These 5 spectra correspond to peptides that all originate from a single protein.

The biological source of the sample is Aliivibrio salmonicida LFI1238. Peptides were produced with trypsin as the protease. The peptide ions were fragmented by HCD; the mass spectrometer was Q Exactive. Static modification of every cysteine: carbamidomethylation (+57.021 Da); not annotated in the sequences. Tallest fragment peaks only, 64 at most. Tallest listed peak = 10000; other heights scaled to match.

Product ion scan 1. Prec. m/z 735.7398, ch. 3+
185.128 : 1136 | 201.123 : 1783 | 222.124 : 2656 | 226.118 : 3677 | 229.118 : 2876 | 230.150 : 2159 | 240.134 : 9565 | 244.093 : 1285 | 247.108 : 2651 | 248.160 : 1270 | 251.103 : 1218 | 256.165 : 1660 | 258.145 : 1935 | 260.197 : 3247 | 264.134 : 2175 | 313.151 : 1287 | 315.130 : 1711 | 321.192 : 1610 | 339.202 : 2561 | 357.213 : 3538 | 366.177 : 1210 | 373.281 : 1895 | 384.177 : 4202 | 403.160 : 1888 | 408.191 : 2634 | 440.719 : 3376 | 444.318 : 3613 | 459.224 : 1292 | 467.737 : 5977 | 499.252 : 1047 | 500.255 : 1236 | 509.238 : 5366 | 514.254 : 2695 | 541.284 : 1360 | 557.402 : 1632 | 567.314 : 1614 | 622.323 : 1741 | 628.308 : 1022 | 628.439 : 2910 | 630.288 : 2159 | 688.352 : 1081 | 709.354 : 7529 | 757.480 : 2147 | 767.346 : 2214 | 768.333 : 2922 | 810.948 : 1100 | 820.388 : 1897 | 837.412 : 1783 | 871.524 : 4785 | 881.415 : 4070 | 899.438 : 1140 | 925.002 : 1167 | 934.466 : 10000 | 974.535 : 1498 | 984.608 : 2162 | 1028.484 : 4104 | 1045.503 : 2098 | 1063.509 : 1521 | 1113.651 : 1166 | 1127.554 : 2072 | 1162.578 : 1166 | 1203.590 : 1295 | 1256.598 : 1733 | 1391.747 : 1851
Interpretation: EKVEVTKDYEINEAIALLK, 99%
What each peak is:
a2	230.150
b2-18	240.134
int(AIA)	256.165
b2	258.145
y2	260.197
int(NEA)	315.130
b3-18	339.202
b3	357.213
y3	373.281
y4	444.318
y5	557.402
b5-18	567.314
y6	628.439
y7	757.480
y14^2	810.948
y8	871.524
y16^2	925.002
y17^2	974.535
y9	984.608
y10	1113.651
b10-18	1203.590
y12	1391.747
Probable co-eluting peptide: QYQLDHLFVEPQSITCTK (3+), giving y2 248.160, y3 408.191, y4 509.238, y5 622.323, y6 709.354, y7 837.412, y8 934.466, b8 1045.503, y9 1063.509, y10 1162.578

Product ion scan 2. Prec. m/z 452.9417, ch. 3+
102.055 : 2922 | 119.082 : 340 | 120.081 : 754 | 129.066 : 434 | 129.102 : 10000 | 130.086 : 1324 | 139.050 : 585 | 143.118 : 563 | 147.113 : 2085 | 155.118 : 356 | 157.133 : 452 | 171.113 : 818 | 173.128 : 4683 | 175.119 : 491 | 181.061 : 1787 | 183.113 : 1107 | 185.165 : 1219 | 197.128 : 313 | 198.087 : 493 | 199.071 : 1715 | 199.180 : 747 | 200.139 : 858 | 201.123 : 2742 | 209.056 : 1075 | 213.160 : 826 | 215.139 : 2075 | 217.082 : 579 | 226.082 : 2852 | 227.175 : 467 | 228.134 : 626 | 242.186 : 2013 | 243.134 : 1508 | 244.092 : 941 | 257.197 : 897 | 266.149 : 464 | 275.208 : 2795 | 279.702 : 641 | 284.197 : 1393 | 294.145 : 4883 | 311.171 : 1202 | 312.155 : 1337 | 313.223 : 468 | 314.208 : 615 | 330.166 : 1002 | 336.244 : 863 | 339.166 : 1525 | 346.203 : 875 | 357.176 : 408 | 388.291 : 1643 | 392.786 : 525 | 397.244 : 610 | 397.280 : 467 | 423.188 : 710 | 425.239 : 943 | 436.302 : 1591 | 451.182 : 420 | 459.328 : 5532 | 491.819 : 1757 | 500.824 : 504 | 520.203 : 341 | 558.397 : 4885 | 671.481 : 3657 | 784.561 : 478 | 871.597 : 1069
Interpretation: ENLESLLVALKK, 99%
What each peak is:
a1	102.055
y1-18	129.102
y1-17	130.086
int(VA-28)	143.118
y1	147.113
int(VA)	171.113
int(SL-28)	173.128
int(SL-18)	183.113
int(LV-28)	185.165
int(ES-18)	199.071
int(LL-28)	199.180
int(NL-28)	200.139
int(SL)	201.123
int(LV)	213.160
int(LE-28)	215.139
int(ES)	217.082
b2-18	226.082
int(LL)	227.175
int(NL)	228.134
int(LK)	242.186
int(LE)	243.134
b2	244.092
y2-18	257.197
y2	275.208
y5^2	279.702
int(LVA)	284.197
int(LES-18)	312.155
int(ALK)	313.223
int(SLL)	314.208
int(LES)	330.166
y6^2	336.244
b3-18	339.166
b3	357.176
y3	388.291
y7^2	392.786
int(LLVA)	397.280
y8^2	436.302
y4	459.328
y9-18^2	491.819
y9^2	500.824
y5	558.397
y6	671.481
y7	784.561
y8	871.597

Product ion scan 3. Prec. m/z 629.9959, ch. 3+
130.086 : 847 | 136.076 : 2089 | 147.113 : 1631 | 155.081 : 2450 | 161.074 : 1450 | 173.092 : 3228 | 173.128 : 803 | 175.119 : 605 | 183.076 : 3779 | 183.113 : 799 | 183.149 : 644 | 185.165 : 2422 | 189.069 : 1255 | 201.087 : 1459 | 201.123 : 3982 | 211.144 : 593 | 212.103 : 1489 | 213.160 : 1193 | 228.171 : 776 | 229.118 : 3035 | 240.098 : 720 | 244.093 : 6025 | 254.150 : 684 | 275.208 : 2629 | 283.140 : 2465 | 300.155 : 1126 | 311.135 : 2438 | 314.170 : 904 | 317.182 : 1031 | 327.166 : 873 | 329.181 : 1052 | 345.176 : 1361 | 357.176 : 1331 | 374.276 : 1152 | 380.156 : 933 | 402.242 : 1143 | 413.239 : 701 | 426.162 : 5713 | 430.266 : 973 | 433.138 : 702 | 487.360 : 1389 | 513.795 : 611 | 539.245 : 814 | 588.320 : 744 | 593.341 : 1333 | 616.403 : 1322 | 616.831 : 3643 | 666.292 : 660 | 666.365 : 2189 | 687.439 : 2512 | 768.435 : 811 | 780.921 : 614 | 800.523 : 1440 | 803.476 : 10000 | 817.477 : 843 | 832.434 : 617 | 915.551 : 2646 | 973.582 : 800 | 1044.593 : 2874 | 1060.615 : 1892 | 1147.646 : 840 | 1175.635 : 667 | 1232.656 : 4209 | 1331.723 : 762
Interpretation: EAGADLVGMEDLAELVKK, 99%
What each peak is:
y1-17	130.086
y1	147.113
int(GM-28)	161.074
a2	173.092
b2-18	183.076
int(LV-28)	185.165
int(GM)	189.069
b2	201.087
int(LV)	213.160
int(VK)	228.171
int(DL)	229.118
b3-18	240.098
int(GAD)	244.093
y2	275.208
int(ADL)	300.155
b4-18	311.135
int(LAE)	314.170
int(GADL)	357.176
y3	374.276
int(AELV)	413.239
b5-18	426.162
int(GMED)	433.138
y4	487.360
y9-18^2	513.795
b6-18	539.245
y10^2	588.320
y5	616.403
y11^2	616.831
y12^2	666.365
y6	687.439
y7	800.523
y8	915.551
y9	1044.593
y10	1175.635
y11	1232.656
y12	1331.723
Probable co-eluting peptide: LSSGLPIFALSR (2+), giving y1 175.119, b2 201.123, b4 345.176, y5 593.341, y7 803.476, y9 973.582, y10 1060.615, y11 1147.646

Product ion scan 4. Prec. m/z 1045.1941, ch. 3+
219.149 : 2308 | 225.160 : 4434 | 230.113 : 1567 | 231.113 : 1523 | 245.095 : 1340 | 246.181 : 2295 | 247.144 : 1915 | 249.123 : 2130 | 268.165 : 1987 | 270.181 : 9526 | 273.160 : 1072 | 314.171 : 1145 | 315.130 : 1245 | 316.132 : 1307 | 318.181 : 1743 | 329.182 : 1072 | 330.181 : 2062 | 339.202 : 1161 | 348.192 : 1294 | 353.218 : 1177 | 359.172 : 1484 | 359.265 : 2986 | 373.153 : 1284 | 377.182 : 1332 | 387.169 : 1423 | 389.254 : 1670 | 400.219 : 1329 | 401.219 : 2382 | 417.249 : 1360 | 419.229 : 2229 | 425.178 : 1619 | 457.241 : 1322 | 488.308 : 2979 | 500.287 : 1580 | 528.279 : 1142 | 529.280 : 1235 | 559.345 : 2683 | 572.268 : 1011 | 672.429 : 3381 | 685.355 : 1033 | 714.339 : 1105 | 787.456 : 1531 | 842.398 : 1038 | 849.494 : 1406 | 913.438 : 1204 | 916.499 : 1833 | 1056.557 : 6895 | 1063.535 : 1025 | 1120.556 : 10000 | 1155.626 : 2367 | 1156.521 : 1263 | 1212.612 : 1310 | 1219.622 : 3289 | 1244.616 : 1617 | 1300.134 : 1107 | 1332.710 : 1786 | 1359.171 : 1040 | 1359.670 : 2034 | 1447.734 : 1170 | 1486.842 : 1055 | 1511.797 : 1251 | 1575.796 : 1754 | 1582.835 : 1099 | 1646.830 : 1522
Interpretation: VAVFTQGANAEAAKEAGADLVGM(+15.99)EDLAELVK, 99%
What each peak is:
int(VF-28)	219.149
int(TQ)	230.113
int(FT-18)	231.113
y2	246.181
int(VF)	247.144
int(FT)	249.123
b3	270.181
int(LAE)	314.171
int(NAE)	315.130
int(AVF)	318.181
int(AKE)	329.182
int(VFT-18)	330.181
int(VFT)	348.192
int(FTQ-18)	359.172
y3	359.265
int(FTQ)	377.182
a4	389.254
int(EAAK)	400.219
b4	417.249
int(AVFT)	419.229
y4	488.308
b5-18	500.287
y5	559.345
y6	672.429
y7	787.456
y8	916.499
y10-64	1056.557
y9	1063.535
y10	1120.556
y11-64	1155.626
y25-64^2	1212.612
y11	1219.622
y25^2	1244.616
y26-17^2	1300.134
y12	1332.710
y27^2	1359.171
y27^2 M+1	1359.670
y13	1447.734
y15-64	1511.797
y15	1575.796
y16-64	1582.835
y16	1646.830

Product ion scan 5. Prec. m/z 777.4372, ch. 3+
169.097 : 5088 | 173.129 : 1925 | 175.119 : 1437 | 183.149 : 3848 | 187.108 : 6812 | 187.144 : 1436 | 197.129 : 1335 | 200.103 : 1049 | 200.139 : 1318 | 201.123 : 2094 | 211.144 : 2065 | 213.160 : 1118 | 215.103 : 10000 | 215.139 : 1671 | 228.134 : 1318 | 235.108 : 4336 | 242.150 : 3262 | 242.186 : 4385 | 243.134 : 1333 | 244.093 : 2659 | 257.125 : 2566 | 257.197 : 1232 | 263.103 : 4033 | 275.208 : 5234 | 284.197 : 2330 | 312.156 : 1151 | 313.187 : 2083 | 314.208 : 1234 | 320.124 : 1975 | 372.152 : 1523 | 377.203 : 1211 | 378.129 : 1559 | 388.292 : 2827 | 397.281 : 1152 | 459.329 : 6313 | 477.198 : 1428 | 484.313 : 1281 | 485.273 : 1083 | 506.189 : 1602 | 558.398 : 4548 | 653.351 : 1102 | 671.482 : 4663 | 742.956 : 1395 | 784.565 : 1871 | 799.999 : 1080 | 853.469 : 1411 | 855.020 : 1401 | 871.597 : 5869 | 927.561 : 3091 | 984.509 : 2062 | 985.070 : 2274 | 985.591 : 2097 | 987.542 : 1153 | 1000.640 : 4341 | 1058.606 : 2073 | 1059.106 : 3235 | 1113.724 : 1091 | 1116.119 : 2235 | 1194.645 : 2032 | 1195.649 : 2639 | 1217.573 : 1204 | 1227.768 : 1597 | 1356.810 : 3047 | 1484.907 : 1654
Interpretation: VDFDGAQLKENLESLLVALKK, 99%
What each peak is:
int(SL-28)	173.129
a2	187.108
int(AQ)	200.103
int(NL-28)	200.139
int(SL)	201.123
int(LV)	213.160
b2	215.103
int(LE-28)	215.139
int(NL)	228.134
int(DF-28)	235.108
int(QL)	242.150
int(LK)	242.186
int(LE)	243.134
int(EN)	244.093
int(GAQ)	257.125
y2-18	257.197
int(DF)	263.103
y2	275.208
int(LVA)	284.197
int(AQL)	313.187
int(SLL)	314.208
int(FDG)	320.124
int(DGAQ)	372.152
int(DFD)	378.129
y3	388.292
int(LLVA)	397.281
y4	459.329
b4	477.198
int(LKEN)	485.273
y5	558.398
y6	671.482
y13^2	742.956
y7	784.565
y15-17^2	855.020
y8	871.597
y17^2	927.561
y18^2	985.070
y9	1000.640
y19^2	1058.606
y19^2 M+1	1059.106
y10	1113.724
y20^2	1116.119
b11	1217.573
y11	1227.768
y12	1356.810
y13	1484.907

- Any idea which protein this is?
  Large ribosomal subunit protein uL1 (rplA, B6ENR6).

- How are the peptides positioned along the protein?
  EKVEVTKDYEINEAIALLK (13-31), VAVFTQGANAEAAKEAGADLVGMEDLAELVK (75-105), EAGADLVGMEDLAELVKK (89-106), VDFDGAQLKENLESLLVALKK (178-198), ENLESLLVALKK (187-198).

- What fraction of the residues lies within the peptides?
  31% of the protein: 72 of 234 residues.